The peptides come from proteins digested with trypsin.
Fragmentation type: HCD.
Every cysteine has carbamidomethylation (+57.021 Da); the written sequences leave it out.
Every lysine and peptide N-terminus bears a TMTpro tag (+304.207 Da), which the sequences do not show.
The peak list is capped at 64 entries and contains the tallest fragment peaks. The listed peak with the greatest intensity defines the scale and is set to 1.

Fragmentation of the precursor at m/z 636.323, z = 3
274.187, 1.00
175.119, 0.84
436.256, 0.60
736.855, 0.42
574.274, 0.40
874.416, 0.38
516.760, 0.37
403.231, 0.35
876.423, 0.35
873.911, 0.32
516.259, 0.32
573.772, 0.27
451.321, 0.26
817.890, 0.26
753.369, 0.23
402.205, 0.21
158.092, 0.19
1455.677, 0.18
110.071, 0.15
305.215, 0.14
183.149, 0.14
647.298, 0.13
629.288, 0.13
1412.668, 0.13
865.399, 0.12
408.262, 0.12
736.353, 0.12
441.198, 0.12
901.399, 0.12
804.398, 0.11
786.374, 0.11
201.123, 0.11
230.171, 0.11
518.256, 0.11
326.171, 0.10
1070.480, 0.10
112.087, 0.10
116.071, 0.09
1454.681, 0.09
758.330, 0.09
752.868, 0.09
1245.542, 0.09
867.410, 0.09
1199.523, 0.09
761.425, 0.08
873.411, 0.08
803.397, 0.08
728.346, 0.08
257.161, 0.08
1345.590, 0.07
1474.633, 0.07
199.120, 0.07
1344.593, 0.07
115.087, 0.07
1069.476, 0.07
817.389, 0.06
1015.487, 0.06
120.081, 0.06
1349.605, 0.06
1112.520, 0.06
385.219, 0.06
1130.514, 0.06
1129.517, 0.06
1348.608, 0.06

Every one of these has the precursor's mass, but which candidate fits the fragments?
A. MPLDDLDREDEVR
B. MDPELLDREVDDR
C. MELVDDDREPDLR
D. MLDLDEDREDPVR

Choose A, MPLDDLDREDEVR. A count of matched b and y ions gives 14 for A, 3 for B, 7 for C and 7 for D.

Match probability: 99%
Peak labels: 112.087 (imm R-NH3) | 158.092 (y1-NH3) | 175.119 (y1) | 257.161 (y2-NH3) | 274.187 (y2) | 305.215 (whole tag) | 326.171 (int(PLD)) | 385.219 (y3-H2O) | 402.205 (y6 2+) | 403.231 (y3) | 408.262 (a1) | 436.256 (b1) | 441.198 (int(PLDD)) | 516.259 (y8 2+) | 516.760 (y8 2+ iso1) | 518.256 (y4) | 573.772 (y9 2+) | 629.288 (y5-H2O) | 647.298 (y5) | 736.353 (y12 2+) | 752.868 (b10 2+) | 761.425 (b4) | 786.374 (y6-NH3) | 803.397 (y6) | 817.389 (b11 2+) | 901.399 (y7-NH3) | 1129.517 (y9-NH3) | 1130.514 (y9-NH3 iso1) | 1454.681 (y12-NH3)